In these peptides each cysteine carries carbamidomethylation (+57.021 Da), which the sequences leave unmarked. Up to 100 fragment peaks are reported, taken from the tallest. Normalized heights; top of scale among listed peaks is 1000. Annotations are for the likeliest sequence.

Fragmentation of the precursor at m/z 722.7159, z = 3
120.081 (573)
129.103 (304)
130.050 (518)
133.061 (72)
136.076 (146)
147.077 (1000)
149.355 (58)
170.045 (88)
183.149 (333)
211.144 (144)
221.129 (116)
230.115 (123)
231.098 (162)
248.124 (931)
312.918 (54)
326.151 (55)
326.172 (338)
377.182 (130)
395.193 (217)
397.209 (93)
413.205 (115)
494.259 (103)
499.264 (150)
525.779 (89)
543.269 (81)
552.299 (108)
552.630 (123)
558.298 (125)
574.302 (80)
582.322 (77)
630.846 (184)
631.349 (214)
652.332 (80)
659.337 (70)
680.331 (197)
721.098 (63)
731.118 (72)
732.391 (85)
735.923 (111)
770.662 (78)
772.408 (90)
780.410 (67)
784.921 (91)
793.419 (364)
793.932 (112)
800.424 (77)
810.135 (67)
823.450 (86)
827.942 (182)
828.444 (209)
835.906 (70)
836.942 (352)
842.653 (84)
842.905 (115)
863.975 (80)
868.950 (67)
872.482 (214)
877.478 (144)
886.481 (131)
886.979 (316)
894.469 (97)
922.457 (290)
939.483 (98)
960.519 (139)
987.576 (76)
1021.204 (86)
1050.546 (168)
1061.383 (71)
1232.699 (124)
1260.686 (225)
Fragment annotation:
y1	147.077
y2	248.124
y3	395.193
y4	494.259
b4	543.269
b5	680.331
b6	793.419
b6^2	397.209
b7	922.457
b8	1050.546
b8^2	525.779
b9^2	574.302
b10	1260.686
b10^2	630.846
b12^2	735.923
b14^2	836.942
b15^2	886.481
y1-NH3	130.050
y2-H2O	230.115
y2-NH3	231.098
y3-H2O	377.182
b13-NH3^2	784.921
b14-H2O^2	827.942
b14-NH3^2	828.444
b15-H2O^2	877.478
a5	652.332
a10	1232.699
internal PI-CO	183.149
internal PI	211.144
internal PID	326.172
internal PIDS	413.205
internal PIDSVF	659.337
Imm-F	120.081
b10^2 M+1	631.349
Peptide call: WAREHLEKPIPIDSVFTQ (very strong, 99%)
Modifications: none | Chemical formula: C100H152N26O28 | Error: -0.5 ppm | Share of listed intensity explained: 68% | Species: Trichoplusia ni

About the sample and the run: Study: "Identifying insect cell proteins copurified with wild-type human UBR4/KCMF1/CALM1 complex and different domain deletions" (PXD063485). The sample was sourced from Trichoplusia ni. Recorded for this sample: strain: High Five cells; material: purified recombinant human UBR4/KCMF1/CALM1 complex with copurified insect proteins; extract: HisTrap affinity and size-exclusion purification. The protease here was Asp-N. Instrument and fragmentation method: Orbitrap Exploris 480, HCD.